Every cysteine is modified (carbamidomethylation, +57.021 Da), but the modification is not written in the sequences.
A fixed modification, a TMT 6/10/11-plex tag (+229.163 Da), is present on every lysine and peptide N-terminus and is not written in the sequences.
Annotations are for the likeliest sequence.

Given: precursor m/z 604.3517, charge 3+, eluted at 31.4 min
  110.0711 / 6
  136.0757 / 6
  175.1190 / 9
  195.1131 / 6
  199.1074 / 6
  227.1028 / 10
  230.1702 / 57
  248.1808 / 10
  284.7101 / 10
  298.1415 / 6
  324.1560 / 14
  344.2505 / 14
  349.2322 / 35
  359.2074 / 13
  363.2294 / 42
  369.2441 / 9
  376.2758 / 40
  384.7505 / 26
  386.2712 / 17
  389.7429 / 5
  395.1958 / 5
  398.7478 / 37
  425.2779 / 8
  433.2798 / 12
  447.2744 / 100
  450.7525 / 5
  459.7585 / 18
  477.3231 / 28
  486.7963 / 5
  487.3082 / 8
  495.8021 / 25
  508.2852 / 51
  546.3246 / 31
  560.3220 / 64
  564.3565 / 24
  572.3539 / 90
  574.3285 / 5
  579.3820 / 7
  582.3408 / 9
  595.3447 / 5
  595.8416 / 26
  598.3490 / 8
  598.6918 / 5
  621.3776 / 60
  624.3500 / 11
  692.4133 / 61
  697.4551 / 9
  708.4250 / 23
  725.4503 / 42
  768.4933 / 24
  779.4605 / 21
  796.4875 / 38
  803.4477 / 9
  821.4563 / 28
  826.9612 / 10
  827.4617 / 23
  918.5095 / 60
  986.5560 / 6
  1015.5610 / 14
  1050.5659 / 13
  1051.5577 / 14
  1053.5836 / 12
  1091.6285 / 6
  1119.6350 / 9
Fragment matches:
376.28 → y1 +K
477.32 → y2 +T
564.36 → y3 +S
621.38 → y4 +G
692.41 → y5 +A
821.46 → y6 +E
918.51 → y7 +P
459.76 → y7(2+)
1015.56 → y8 +P
508.29 → y8(2+)
386.27 → b1 +R
725.45 → b4 +PLE
363.23 → b4(2+)
796.49 → b5 +A
398.75 → b5(2+)
447.27 → b6(2+) +P
495.80 → b7(2+) +P
1119.64 → b8 +E
560.32 → b8(2+)
595.84 → b9(2+) +A
624.35 → b10(2+) +G
803.45 → y6-18
450.75 → y7-18(2+)
579.38 → b3-17
708.43 → b4-17
779.46 → b5-17
389.74 → b5-18(2+)
486.80 → b7-18(2+)
697.46 → a4
768.49 → a5
598.35 → precursor-18(3+)
195.11 → internal PP
199.11 → internal PE-28
227.10 → internal PE
298.14 → internal EAP
324.16 → internal PPE
395.20 → internal EAPP
230.17 → intact tag
ID: RPLEAPPEAGSTK
Confidence in the match: almost certain
PTMs: only the fixed ones
Calculated mass: 1810.0354 Da
Explained intensity: 72%
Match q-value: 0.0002
Neutral mass: 1810.033 Da
Residues the ladder does not order: P2-E4

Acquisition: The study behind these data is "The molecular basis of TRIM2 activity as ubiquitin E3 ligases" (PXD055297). Species listed for the study: Homo sapiens and Mus musculus. Recorded for this sample: method: TMT isobaric labelling, high pH reversed-phase fractionation, nanoLC-MS/MS DDA; fraction: fraction 10. Cleavage enzyme: trypsin. Dissociation method: HCD.